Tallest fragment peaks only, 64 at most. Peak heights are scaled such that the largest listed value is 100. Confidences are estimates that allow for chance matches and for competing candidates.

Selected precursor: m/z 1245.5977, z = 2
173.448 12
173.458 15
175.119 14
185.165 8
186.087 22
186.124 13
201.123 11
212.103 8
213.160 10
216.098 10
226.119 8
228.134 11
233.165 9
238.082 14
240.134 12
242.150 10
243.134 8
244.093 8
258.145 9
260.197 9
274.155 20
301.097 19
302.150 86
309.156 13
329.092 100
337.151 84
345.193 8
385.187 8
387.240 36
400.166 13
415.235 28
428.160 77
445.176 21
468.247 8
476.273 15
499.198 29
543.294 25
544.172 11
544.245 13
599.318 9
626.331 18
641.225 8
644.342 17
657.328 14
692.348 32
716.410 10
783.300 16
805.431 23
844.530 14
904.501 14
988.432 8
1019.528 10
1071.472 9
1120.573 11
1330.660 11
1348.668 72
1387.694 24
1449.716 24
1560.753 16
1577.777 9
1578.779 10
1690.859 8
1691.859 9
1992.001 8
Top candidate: AN[-17.0265]C[+57.0215]VAPGFIQTPMTDVLSEDTIK [more likely than not]
Neutral mass: 2489.181 Da
Fragment annotation: internal-VL-CO at 185.165, internal-LS at 201.123, internal-VL at 213.160, internal-APG at 226.119, internal-IQ at 242.150, y2 at 260.197, a3 at 301.097, internal-PGF at 302.150, b3 at 329.092, a4 at 400.166, internal-PGFI at 415.235, b4 at 428.160, internal-PMTD at 445.176, y4 at 476.273, b5 at 499.198, internal-PGFIQ at 543.294, internal-PMTDV at 544.245, internal-PGFIQT at 644.342, internal-PMTDVL at 657.328, y6 at 692.348, y7 at 805.431, y8 at 904.501, y9 at 1019.528, y10 at 1120.573, y12-H2O at 1330.660, y12 at 1348.668, y13 at 1449.716, y14-NH3 at 1560.753, y14 at 1577.777, y14 M+1 at 1578.779, y15 at 1690.859, y15 M+1 at 1691.859, y18 at 1992.001

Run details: Sample from Fusobacterium nucleatum subsp. nucleatum ATCC 23726. The study maps transcript 5' and 3' ends in Fusobacterium nucleatum and characterises FoxJ, a sigma E-dependent small RNA. Proteomics compared cells overexpressing FoxJ from a plasmid with empty-plasmid controls, by analysis of an excised SDS gel band and by label-free total proteome analysis. Recorded for this sample: strain: ATCC 23726; material: cells; genome: NZ_CP028109.1. Digest: trypsin. The instrument in this experiment was Orbitrap Fusion; ions were fragmented by HCD.